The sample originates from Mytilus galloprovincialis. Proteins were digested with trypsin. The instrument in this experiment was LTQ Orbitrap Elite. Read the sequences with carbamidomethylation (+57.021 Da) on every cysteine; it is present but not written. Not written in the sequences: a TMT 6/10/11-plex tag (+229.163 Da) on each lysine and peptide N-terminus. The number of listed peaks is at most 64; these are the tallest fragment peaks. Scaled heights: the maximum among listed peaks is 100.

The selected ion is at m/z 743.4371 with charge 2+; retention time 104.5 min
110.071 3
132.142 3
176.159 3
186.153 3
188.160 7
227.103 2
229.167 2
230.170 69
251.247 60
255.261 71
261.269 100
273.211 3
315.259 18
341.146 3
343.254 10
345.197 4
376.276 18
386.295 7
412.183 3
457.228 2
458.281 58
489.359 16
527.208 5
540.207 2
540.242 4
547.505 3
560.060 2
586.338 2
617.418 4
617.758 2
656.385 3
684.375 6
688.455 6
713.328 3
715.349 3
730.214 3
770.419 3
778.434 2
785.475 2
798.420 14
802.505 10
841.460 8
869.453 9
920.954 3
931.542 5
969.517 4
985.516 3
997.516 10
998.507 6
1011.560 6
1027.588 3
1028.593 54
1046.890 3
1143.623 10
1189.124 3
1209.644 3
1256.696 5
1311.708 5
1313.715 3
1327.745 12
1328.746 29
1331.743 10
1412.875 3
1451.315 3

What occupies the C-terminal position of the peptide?
The residue is lysine (K).

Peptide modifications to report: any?
Nope.

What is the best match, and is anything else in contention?
IDPENAQLK (near certain)

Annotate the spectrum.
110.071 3 [n/a]
132.142 3 [n/a]
176.159 3 [n/a]
186.153 3 [n/a]
188.160 7 [n/a]
227.103 2 [n/a]
229.167 2 [n/a]
230.170 69 [cleaved tag]
251.247 60 [n/a]
255.261 71 [n/a]
261.269 100 [n/a]
273.211 3 [n/a]
315.259 18 [a1]
341.146 3 [PEN internal]
343.254 10 [b1]
345.197 4 [n/a]
376.276 18 [y1]
386.295 7 [n/a]
412.183 3 [PENA internal]
457.228 2 [n/a]
458.281 58 [b2]
489.359 16 [y2]
527.208 5 [n/a]
540.207 2 [n/a]
540.242 4 [PENAQ internal]
547.505 3 [n/a]
560.060 2 [n/a]
586.338 2 [n/a]
617.418 4 [y3]
617.758 2 [n/a]
656.385 3 [a4]
684.375 6 [b4]
688.455 6 [y4]
713.328 3 [n/a]
715.349 3 [n/a]
730.214 3 [n/a]
770.419 3 [a5]
778.434 2 [n/a]
785.475 2 [y5-NH3]
798.420 14 [b5]
802.505 10 [y5]
841.460 8 [a6]
869.453 9 [b6]
920.954 3 [n/a]
931.542 5 [y6]
969.517 4 [a7]
985.516 3 [n/a]
997.516 10 [b7]
998.507 6 [n/a]
1011.560 6 [y7-NH3]
1027.588 3 [n/a]
1028.593 54 [y7]
1046.890 3 [n/a]
1143.623 10 [y8]
1189.124 3 [n/a]
1209.644 3 [n/a]
1256.696 5 [n/a]
1311.708 5 [n/a]
1313.715 3 [n/a]
1327.745 12 [n/a]
1328.746 29 [n/a]
1331.743 10 [n/a]
1412.875 3 [n/a]
1451.315 3 [n/a]

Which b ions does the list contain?
b1, b2, b4, b5, b6 and b7.

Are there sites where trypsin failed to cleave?
Missed cleavages: none.

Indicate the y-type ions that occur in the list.
y1, y2, y3, y4, y5, y6, y7 and y8.

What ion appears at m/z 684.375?
The peak at m/z 684.375 is b4: the first 4 residues (IDPE), charge 1+.